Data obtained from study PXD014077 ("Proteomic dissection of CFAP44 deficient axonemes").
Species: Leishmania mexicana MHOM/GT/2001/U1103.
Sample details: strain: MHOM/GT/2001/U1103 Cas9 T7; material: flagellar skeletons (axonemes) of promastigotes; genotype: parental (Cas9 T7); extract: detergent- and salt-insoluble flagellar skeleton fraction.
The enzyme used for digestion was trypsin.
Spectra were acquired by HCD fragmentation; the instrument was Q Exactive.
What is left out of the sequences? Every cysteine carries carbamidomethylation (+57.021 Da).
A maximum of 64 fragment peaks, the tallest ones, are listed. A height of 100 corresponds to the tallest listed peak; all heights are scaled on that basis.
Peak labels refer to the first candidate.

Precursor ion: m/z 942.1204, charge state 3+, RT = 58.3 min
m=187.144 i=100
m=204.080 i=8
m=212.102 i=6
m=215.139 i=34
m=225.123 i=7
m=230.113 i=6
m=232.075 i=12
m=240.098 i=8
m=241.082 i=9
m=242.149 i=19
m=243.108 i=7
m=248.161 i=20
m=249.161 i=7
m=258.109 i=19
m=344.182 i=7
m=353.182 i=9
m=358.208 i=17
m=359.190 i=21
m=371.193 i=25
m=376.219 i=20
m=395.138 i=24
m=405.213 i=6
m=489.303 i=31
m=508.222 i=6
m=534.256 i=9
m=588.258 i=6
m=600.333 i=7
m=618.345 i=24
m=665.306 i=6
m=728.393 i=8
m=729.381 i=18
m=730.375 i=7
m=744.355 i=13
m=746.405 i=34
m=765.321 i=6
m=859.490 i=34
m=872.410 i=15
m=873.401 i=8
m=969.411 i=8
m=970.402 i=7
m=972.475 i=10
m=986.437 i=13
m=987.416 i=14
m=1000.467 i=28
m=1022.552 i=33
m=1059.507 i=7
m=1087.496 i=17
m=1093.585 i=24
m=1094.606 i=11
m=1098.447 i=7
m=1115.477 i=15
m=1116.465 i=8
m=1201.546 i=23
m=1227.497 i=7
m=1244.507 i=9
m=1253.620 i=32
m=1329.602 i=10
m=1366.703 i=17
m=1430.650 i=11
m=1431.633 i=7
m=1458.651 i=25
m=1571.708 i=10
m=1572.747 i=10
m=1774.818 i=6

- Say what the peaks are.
  248.16 -> y2 | 376.22 -> y3 | 489.30 -> y4 | 618.35 -> y5 | 746.41 -> y6 | 859.49 -> y7 | 1022.55 -> y8 | 1093.59 -> y9 | 1253.62 -> y10 | 1366.70 -> y11 | 215.14 -> b2 | 344.18 -> b3 | 744.36 -> b6 | 872.41 -> b7 | 1000.47 -> b8 | 1087.50 -> b9 | 1201.55 -> b10 | 1329.60 -> b11 | 665.31 -> b11++ | 1458.65 -> b12 | 358.21 -> y3-H2O | 359.19 -> y3-NH3 | 600.33 -> y5-H2O | 728.39 -> y6-H2O | 729.38 -> y6-NH3 | 187.14 -> a2 | 972.48 -> a8 | 1059.51 -> a9 | 1430.65 -> a12 | 204.08 -> internal-CA-CO | 212.10 -> internal-QT-H2O | 230.11 -> internal-QT | 232.08 -> internal-CA | 240.10 -> internal-QE-H2O | 242.15 -> internal-IQ | 243.11 -> internal-NQ | 258.11 -> internal-QE | 353.18 -> internal-QEL-H2O | 371.19 -> internal-QEL | 395.14 -> internal-CAY | 405.21 -> internal-YIQ | 508.22 -> internal-LCAY | 534.26 -> internal-YIQE

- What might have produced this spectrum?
  TLEEDRQQSNQELCAYIQELQTK
Certainty: very strong, 99%

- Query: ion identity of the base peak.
  m/z 187.144 represents a2, namely the first 2 residues (TL), charge 1+, minus CO.

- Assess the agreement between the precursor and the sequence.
  The computed m/z is 942.1188; the error is therefore +1.7 ppm.